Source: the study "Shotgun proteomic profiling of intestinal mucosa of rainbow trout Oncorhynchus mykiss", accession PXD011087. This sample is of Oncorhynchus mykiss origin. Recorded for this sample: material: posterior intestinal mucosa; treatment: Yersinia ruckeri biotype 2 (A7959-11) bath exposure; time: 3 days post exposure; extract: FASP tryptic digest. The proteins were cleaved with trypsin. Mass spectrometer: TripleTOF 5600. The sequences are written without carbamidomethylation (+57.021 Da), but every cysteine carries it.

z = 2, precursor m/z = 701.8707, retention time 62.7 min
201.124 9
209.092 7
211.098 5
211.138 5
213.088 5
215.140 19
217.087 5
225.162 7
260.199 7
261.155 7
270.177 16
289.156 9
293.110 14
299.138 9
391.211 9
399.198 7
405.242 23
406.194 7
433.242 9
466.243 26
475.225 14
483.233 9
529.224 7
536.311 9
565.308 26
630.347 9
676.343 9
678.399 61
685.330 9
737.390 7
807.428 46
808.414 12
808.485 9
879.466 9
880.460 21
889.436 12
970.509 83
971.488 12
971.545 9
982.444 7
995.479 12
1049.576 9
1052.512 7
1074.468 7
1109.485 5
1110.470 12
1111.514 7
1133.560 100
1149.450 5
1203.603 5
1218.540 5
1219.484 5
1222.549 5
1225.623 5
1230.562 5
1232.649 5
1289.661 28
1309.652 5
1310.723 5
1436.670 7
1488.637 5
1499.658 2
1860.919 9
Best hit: LGVYYEIVYQR
Confidence: 99%
Theoretical neutral mass: 1401.7293 Da; Intensity explained: 47%; Backbone bonds with an ion: 8 of 10; Precursor neutral mass: 1401.727 Da; Order taken from the database: Y9-R11
Peak labels: 466.243 y3; 565.308 y4; 678.399 y5; 807.428 y6; 970.509 y7; 1133.560 y8; 1232.649 y9; 1289.661 y10; 270.177 b3; 433.242 b4